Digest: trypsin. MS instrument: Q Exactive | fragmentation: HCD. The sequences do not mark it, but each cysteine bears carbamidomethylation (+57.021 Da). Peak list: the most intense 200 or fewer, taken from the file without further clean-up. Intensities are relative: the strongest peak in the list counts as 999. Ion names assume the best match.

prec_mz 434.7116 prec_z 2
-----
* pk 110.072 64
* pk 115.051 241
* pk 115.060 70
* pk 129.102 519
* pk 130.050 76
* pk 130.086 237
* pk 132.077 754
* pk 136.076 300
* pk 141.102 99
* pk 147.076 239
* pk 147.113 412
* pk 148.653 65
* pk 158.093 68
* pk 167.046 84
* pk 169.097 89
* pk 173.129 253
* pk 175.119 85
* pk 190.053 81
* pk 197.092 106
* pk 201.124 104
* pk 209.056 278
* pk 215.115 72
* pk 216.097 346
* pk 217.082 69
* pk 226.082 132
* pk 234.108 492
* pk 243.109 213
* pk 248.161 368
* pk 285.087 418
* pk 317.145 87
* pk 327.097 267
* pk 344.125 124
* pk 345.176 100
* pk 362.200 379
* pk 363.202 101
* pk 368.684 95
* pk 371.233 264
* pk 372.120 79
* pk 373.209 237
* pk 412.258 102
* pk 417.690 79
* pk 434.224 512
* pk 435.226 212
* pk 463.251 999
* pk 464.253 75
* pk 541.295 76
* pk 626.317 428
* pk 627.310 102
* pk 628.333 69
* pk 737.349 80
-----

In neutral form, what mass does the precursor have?
The expression (m/z − 1.00728) × 2 evaluates to 867.409 Da.

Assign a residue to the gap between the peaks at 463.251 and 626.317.
The gap comes to 163.066. The residue that fits is tyrosine (Y), residue mass 163.063.

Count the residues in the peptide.
Number of residues: 7.

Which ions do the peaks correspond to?
y1-H2O (129.102) | y1-NH3 (130.086) | imm(Y) (136.076) | y1 (147.113) | a2 (215.115) | b2-NH3 (226.082) | b2 (243.109) | y2 (248.161) | int TNT (317.145) | y3-NH3 (345.176) | y3 (362.200) | y3 isotope (363.202) | y6-H2O++ (368.684) | y4 (463.251) | y4 isotope (464.253) | y5 (626.317) | y6-NH3 (737.349)

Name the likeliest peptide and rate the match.
NQYTNTK
Probability: 99%
Not ruled out: none found

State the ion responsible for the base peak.
m/z 463.251 is assigned as y4, that is, the last 4 residues (TNTK), charge 1+.

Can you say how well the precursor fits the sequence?
m/z (calc) = 434.7116; error = 0.0 ppm.